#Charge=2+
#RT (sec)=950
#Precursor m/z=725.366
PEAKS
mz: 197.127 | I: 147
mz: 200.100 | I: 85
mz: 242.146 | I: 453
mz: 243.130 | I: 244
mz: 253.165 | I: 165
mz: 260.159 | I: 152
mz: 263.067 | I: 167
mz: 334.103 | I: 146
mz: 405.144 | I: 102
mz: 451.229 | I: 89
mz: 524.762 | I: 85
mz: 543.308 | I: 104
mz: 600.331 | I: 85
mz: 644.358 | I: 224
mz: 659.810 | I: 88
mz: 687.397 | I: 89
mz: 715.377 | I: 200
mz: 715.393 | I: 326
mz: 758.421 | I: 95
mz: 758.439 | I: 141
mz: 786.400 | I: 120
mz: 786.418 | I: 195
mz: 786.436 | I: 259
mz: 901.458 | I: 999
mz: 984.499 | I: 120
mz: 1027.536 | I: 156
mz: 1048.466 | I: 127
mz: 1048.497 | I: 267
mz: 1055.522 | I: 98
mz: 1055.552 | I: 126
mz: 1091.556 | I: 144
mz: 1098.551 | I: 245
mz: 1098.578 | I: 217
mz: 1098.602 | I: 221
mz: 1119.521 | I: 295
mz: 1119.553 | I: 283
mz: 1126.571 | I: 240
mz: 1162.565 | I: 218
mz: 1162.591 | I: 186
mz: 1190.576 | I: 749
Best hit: LRSWTAADM[Oxidation]AAQI
Conf.: 99%
Modified residues: oxidation on M9
Matched intensity: 64%
Bond coverage: 9 of 12
Observed mass: 1448.717 Da
Order not fixed by the main ion series: L1-W4
Peak assignments:
mz,ion
200.100,internal AQ
243.130,y2-NH3
253.165,b2-NH3
260.159,y2
263.067,internal DM[Oxidation]
334.103,internal ADM[Oxidation]
405.144,internal AADM[Oxidation]
451.229,b8++
524.762,b9++
543.308,b4
644.358,b5
659.810,b12++
687.397,a6
715.393,b6
758.439,a7
786.418,b7
901.458,b8
984.499,b9-CH4SO
1048.497,b9
1055.522,b10-CH4SO
1119.521,b10
1126.571,b11-CH4SO
1162.565,y11-H2O
1190.576,b11

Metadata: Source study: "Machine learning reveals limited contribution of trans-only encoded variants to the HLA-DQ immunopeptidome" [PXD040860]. The sample derives from Homo sapiens. Conditions of this sample: run type: fraction series; strain: IHW09060; material: HLA-homozygous B lymphoblastoid cells; medium: RPMI with 15% fetal bovine serum and sodium pyruvate; extract: HLA-DQ-bound peptides (SPVL3 antibody affinity eluate); fraction: RP-HPLC fraction 23. Measurement was carried out with no protease digestion. Measured on TripleTOF 5600.